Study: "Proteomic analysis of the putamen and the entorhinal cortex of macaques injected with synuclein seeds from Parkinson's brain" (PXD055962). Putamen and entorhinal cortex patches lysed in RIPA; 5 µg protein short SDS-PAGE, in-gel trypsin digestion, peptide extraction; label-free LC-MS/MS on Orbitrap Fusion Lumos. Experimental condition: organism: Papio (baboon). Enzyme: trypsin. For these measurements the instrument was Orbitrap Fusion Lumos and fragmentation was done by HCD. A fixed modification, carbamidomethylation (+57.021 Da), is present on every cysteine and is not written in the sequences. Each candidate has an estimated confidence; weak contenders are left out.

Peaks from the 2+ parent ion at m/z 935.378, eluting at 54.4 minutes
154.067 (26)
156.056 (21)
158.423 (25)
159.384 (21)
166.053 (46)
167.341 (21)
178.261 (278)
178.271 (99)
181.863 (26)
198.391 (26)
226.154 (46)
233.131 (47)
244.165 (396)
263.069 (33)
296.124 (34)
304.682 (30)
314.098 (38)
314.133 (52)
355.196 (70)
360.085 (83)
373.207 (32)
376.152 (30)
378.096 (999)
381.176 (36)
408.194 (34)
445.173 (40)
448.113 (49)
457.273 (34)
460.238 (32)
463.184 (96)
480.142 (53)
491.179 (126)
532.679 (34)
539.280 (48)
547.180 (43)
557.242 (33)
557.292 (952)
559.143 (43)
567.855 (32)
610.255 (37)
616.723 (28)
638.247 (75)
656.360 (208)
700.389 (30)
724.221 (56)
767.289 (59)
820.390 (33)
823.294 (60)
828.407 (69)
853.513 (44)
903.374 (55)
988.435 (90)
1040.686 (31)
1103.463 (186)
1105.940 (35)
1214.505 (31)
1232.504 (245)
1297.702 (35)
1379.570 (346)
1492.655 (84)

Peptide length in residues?
Residue count: 16.

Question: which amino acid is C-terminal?
K, lysine.

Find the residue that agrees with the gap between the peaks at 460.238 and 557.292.
That is a gap of 97.054, so it matches proline (P) (residue mass 97.053).

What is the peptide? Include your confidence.
DDM(+15.99)IFEDCGDVPSEPK (prob. 0.99)

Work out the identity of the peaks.
226.154 y2-H2O, 244.165 y2, 263.069 internal DM(+15.99), 296.124 internal PSE-H2O, 314.098 b3-CH4SO, 314.133 internal PSE, 355.196 y3-H2O, 360.085 b3-H2O, 373.207 y3, 376.152 internal DM(+15.99)I, 378.096 b3, 408.194 internal M(+15.99)IF, 448.113 internal DCGD, 460.238 y4, 463.184 a4, 491.179 b4, 539.280 y5-H2O, 557.292 y5, 610.255 a5, 638.247 b5, 656.360 y6, 767.289 b6, 828.407 y8, 903.374 p-CH4SO++, 988.435 y9, 1103.463 y10, 1214.505 y11-H2O, 1232.504 y11, 1379.570 y12, 1492.655 y13

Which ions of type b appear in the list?
b3, b4, b5 and b6.